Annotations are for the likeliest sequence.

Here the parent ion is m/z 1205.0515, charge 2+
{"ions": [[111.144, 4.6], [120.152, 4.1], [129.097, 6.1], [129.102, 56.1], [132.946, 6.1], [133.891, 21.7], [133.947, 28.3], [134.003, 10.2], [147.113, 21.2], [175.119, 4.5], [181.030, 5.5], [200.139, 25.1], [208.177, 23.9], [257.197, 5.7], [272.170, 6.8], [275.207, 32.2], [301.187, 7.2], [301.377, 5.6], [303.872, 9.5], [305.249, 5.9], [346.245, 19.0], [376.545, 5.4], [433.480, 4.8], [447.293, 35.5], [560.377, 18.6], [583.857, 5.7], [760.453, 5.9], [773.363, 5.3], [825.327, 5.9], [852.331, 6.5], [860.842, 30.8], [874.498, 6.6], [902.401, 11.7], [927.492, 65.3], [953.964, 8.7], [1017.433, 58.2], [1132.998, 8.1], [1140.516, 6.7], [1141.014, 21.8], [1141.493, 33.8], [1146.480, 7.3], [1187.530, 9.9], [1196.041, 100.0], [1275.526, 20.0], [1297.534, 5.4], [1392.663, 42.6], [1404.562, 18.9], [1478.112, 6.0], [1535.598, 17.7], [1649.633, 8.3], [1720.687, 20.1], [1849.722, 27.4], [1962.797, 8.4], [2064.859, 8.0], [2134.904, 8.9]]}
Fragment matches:
| m/z | ion |
|---|---|
| 129.102 | y1-H2O |
| 147.113 | y1 |
| 200.139 | internal AK |
| 257.197 | y2-H2O |
| 275.207 | y2 |
| 301.187 | internal TAK |
| 346.245 | y3 |
| 447.293 | y4 |
| 560.377 | y5 |
| 760.453 | y7 |
| 773.363 | b6 |
| 825.327 | b13^2 |
| 852.331 | b14-NH3^2 |
| 860.842 | b14^2 |
| 874.498 | y8 |
| 902.401 | b7 |
| 1017.433 | b8 |
| 1140.516 | y19^2 |
| 1146.480 | b9 |
| 1196.041 | prec-H2O^2 |
| 1275.526 | b10 |
| 1392.663 | y12 |
| 1404.562 | b11 |
| 1535.598 | b12 |
| 1649.633 | b13 |
| 1720.687 | b14 |
| 1849.722 | b15 |
| 1962.797 | b16 |
| 2134.904 | b18 |
Best candidate: EMNERLEDEEEMNAELTAKK, 99%
Formula: C97H161N27O40S2
Theoretical neutral mass: 2408.0836 Da
Error: +2.0 ppm
Bonds covered: 15 of 19
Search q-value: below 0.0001

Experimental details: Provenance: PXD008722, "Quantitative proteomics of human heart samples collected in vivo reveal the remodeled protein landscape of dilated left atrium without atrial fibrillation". Source organism: Homo sapiens. Experimental condition: material: right atrium biopsy; clinical group: mitral valve regurgitation; fraction: 5. The peptides come from proteins digested with trypsin. The fragmentation method was HCD, and the measurements were made on Q Exactive.